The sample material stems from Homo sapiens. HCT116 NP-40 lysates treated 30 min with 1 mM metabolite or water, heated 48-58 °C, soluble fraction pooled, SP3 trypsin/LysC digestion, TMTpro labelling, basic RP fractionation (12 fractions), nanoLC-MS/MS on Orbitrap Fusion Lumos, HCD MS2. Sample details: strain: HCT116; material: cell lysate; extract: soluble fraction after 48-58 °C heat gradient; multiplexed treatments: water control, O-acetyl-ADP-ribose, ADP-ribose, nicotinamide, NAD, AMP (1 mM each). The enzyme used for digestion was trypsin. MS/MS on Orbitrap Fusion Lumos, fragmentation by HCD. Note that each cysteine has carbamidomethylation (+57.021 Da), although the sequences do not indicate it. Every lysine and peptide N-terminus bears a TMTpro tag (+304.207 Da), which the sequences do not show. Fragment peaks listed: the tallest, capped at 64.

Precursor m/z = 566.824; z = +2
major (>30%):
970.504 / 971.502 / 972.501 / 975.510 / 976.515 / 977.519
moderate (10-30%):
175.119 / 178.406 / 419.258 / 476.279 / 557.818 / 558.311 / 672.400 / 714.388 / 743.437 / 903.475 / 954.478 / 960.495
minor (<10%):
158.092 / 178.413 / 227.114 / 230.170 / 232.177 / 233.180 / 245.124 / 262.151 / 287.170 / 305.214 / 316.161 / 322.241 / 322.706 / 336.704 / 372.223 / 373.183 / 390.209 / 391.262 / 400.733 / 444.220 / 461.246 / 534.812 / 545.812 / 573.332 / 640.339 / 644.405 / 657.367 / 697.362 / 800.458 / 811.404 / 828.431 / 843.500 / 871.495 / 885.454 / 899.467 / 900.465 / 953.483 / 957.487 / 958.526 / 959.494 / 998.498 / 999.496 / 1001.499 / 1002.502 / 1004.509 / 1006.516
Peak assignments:
mz,ion
175.119,y1 +R
262.151,y2 +S
390.209,y4 +GA
461.246,y5 +A
657.367,y7 +PV
714.388,y8 +G
419.258,b1 +N
476.279,b2 +G
573.332,b3 +P
672.400,b4 +V
743.437,b5 +A
800.458,b6 +G
871.495,b7 +A
958.526,b8 +S
158.092,y1-NH3
245.124,y2-NH3
316.161,y3-NH3
373.183,y4-NH3
444.220,y5-NH3
640.339,y7-NH3
697.362,y8-NH3
391.262,a1
644.405,a4
843.500,a7
557.818,parent-H2O 2+
558.311,parent-NH3 2+
305.214,cleaved tag
Best match: NGPVAGASR
Confidence in the match: confident
Calculated mass: 1131.6321 Da; Intensity explained: 25%; Backbone bonds with an ion: 8 of 8; Organism: Homo sapiens; Neutral mass: 1131.633 Da